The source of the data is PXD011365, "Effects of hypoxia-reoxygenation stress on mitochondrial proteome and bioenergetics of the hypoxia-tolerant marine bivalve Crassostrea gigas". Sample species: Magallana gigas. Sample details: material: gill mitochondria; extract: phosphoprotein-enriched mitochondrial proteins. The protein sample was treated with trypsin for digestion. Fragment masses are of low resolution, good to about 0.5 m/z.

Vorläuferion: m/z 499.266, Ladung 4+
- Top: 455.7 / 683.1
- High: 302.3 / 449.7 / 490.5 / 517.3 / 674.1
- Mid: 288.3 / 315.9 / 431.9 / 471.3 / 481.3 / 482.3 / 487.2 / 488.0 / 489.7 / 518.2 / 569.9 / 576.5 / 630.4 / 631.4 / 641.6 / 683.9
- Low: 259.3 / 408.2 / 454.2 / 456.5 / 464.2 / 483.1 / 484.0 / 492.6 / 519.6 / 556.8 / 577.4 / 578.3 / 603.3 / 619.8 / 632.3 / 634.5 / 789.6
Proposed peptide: HLEHLPDLLHSADVELR, probability 99%
Calculated monoisotopic mass: 1993.0381 Da; Share of listed intensity explained: 45%; Precursor neutral mass: 1993.035 Da; Order not shown by the fragments: L2-H4, D7-L9, A12-E15, L16-R17
Fragment matches:
683.1 y12++
455.7 y12+++ or b12+++
517.3 b4
315.9 b5++
630.4 b5
288.3 y2
518.2 b4 isotope
431.9 b11+++
569.9 b15+++
464.2 y8++
789.6 y7 or b14++
603.3 b10++
634.5 y11++
619.8 y16+++